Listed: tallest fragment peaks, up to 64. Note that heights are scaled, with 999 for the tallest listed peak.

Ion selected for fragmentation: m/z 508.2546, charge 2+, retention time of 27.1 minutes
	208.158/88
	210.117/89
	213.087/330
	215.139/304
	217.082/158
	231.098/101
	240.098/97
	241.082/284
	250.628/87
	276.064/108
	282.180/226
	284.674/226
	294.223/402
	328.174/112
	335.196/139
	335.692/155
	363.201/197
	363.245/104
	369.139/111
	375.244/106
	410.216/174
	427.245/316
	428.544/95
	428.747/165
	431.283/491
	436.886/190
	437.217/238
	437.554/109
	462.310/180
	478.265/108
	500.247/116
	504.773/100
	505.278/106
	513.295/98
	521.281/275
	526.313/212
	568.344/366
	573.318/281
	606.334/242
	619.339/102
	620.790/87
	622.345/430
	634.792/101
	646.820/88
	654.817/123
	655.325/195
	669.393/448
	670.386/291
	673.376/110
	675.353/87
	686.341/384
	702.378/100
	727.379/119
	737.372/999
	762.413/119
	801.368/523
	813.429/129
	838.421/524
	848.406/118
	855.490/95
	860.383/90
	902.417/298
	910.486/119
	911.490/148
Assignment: LTDC[+57.0215]VVM[+15.9949]R[+6.0201]
Conf.: confident, 99%
Mods: carbamidomethylation on C4, oxidation on M7 and a heavy SILAC label on R8
Formula: C34[13C]6H72N12O14S2
Precursor mass error: +1.3 ppm
Intensity explained: 35%
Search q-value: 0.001
Neutral mass: 1014.495 Da
Order taken from the database: M7-R8
Identified fragments: y2 = 328.174; y3 = 427.245; y4 = 526.313; y5 = 686.341; y6 = 801.368; y7 = 902.417; b2 = 215.139; y3-CH4SO = 363.245; y3-NH3 = 410.216; y4-CH4SO = 462.310; y5-CH4SO = 622.345; y6-CH4SO = 737.372; y7-CH4SO = 838.421

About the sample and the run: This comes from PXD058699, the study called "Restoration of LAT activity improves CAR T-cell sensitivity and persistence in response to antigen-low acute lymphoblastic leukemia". Sample from Homo sapiens. Sample details: strain: Jurkat (CD22BBz CAR clone) co-incubated with NALM6; material: cells; time: 15 min co-incubation; extract: phosphopeptides (TiO2 and Fe-NTA enrichment); fraction: high pH fraction 6. The proteins underwent trypsin digestion. Run on Q Exactive HF-X, fragmented with HCD.